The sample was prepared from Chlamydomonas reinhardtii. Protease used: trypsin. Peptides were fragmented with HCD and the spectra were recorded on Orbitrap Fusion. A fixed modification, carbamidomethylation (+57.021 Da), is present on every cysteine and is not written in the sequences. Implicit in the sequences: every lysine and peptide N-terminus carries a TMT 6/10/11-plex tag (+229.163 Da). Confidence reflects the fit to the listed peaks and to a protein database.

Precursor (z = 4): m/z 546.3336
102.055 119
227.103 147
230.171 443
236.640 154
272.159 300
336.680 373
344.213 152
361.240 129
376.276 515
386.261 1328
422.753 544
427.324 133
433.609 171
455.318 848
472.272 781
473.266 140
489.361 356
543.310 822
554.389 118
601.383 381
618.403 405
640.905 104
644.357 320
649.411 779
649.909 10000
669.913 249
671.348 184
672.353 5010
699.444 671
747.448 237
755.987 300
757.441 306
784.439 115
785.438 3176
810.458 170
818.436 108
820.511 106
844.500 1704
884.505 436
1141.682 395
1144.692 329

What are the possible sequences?
NQAEIVPKPEEIK
Confidence: high
Lower-ranked matches: none close

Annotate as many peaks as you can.
- 376.276: y1
- 489.361: y2
- 618.403: y3
- 747.448: y4
- 844.500: y5
- 422.753: y5^2
- 601.383: y6^2
- 649.909: y7^2
- 433.609: y7^3
- 699.444: y8^2
- 755.987: y9^2
- 820.511: y10^2
- 344.213: b1
- 472.272: b2
- 543.310: b3
- 672.353: b4
- 785.438: b5
- 884.505: b6
- 669.913: b8^2
- 640.905: y7-18^2
- 644.357: a4
- 757.441: a5
- 227.103: int PE
- 427.324: int PK-28
- 455.318: int PK
- 554.389: int VPK
- 810.458: int PKPEE
- 102.055: Imm-E
- 230.171: intact tag

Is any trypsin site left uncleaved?
None.